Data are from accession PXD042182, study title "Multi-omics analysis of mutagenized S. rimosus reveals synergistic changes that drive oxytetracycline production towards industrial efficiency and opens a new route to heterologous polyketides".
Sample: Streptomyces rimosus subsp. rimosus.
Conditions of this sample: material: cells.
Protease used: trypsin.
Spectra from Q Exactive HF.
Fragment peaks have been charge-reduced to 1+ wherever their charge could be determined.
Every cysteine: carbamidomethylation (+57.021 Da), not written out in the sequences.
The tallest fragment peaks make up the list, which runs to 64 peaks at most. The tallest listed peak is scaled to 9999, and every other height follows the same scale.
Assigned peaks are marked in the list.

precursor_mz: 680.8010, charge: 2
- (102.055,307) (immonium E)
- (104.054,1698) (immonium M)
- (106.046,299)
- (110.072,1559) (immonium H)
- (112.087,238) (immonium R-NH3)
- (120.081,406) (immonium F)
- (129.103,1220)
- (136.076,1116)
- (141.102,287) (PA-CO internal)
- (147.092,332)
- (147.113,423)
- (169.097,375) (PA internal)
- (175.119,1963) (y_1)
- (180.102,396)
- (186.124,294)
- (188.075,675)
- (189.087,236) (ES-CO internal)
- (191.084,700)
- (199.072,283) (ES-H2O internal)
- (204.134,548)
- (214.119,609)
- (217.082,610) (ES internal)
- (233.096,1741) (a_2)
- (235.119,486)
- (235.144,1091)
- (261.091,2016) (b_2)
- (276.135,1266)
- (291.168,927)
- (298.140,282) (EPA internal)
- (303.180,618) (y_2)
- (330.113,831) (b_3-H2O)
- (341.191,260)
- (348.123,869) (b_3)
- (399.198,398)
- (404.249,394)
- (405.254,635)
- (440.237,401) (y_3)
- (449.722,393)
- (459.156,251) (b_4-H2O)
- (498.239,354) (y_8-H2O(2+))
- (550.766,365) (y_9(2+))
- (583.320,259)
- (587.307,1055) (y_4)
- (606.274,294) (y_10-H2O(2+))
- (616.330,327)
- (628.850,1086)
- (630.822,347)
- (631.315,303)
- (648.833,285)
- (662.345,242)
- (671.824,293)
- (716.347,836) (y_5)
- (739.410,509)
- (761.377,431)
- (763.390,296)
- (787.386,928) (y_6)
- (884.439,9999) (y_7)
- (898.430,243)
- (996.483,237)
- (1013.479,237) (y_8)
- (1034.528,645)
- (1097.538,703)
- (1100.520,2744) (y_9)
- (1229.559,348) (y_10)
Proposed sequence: MESEPAEFHQR
Probability correct: 0.99
Molecular formula: C57H85N17O20S
Mass error: -0.2 ppm
Share of listed intensity explained: 63%
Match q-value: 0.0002
Protein: Thymidylate kinase (tmk1, A0ABY3Z2K3)
Organism: Streptomyces rimosus
Order taken from the database: none